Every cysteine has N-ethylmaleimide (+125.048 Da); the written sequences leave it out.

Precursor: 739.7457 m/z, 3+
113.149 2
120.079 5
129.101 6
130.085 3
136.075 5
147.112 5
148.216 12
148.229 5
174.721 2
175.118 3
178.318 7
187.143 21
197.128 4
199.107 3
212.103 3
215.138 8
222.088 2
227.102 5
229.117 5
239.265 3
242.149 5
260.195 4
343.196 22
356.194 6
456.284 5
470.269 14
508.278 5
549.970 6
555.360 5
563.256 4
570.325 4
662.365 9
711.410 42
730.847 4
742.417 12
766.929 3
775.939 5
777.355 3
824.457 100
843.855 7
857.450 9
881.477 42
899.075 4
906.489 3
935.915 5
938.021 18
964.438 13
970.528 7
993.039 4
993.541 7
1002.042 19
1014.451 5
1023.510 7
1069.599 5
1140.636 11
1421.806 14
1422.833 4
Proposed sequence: TIQLNPEPAIAVLN(+0.98)GSKPPTR (0.99)
PTMs: deamidation on N14
Formula: C98H165N27O31
Precursor mass error: -0.5 ppm
Backbone bonds with an ion: 13 of 20
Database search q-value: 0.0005
Protein match: Acyl-CoA N-acyltransferase (FGENESH: predicted gene_2.526, A0A0K3CE79)
Position in protein: 169-189
Taxon: Rhodotorula toruloides
Measured neutral mass: 2216.215 Da
Order not shown by the fragments: T1-I2, P8-I10, G15-K17, P18-T20
Peak annotations: y1 = 175.118, y4 = 470.269, y7 = 742.417, y8 = 857.450, y9 = 970.528, y10 = 1069.599, y11 = 1140.636, y14 = 1421.806, y14(2+) = 711.410, y15(2+) = 775.939, y16(2+) = 824.457, y17(2+) = 881.477, y18(2+) = 938.021, y19(2+) = 1002.042, b2 = 215.138, b3 = 343.196, b4 = 456.284, b5 = 570.325, y3-NH3 = 356.194, y15-H2O(2+) = 766.929, y19-H2O(2+) = 993.039, y19-NH3(2+) = 993.541, b2-H2O = 197.128, a2 = 187.143, internal PT = 199.107, internal NP = 212.103, internal PE = 227.102, internal LN(+0.98) = 229.117, internal IQ = 242.149, internal PEPAI = 508.278

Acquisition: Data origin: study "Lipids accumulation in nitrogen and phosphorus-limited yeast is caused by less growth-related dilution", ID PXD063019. The study covers Yarrowia lipolytica and Rhodotorula toruloides. enzyme=trypsin. Fragmentation method: HCD.